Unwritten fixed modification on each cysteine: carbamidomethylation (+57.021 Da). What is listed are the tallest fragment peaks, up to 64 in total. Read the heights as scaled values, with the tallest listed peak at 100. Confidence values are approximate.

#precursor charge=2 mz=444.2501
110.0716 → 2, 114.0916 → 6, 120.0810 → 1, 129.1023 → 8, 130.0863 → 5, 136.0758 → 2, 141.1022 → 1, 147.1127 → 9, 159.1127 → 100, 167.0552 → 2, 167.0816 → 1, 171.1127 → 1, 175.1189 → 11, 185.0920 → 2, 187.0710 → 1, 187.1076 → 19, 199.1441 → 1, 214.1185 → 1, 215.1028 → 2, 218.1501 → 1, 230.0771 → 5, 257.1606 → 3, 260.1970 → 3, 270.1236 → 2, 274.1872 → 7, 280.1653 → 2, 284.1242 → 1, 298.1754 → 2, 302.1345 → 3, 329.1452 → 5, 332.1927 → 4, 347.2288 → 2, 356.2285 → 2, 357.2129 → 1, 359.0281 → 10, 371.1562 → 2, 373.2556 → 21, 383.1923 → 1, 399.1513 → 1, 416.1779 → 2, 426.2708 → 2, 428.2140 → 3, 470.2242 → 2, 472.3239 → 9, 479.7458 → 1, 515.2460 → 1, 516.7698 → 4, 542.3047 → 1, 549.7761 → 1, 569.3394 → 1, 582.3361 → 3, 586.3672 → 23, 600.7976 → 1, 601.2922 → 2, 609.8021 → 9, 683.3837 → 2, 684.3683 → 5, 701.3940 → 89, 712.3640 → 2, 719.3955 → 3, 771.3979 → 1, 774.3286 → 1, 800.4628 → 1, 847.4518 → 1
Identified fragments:
175.1189: y1
274.1872: y2
373.2556: y3
472.3239: y4
586.3672: y5
701.3940: y6
800.4628: y7
187.1076: b2
302.1345: b3
416.1779: b4
515.2460: b5
257.1606: y2-NH3
356.2285: y3-NH3
569.3394: y5-NH3
684.3683: y6-NH3
284.1242: b3-H2O
399.1513: b4-NH3
159.1127: a2
199.1441: internal VV
214.1185: internal NV
215.1028: internal VN[+0.9840]
230.0771: internal N[+0.9840]N
329.1452: internal VN[+0.9840]N
428.2140: internal VN[+0.9840]NV
Candidates:
#1 SVN[+0.9840]NVVVR: confident, 99%
PTMs: deamidation on N3 | Chemical formula: C37H66N12O13 | Theoretical neutral mass: 886.4872 Da | Precursor error: -1.8 ppm | Backbone bonds with an ion: 7 of 7 | From protein: Attractin (ATRN, O75882) | Taxon: Homo sapiens | Order not fixed by the main ion series: none

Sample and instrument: Source organism: Homo sapiens. The peptides result from digestion with trypsin. Fragmentation was done with HCD.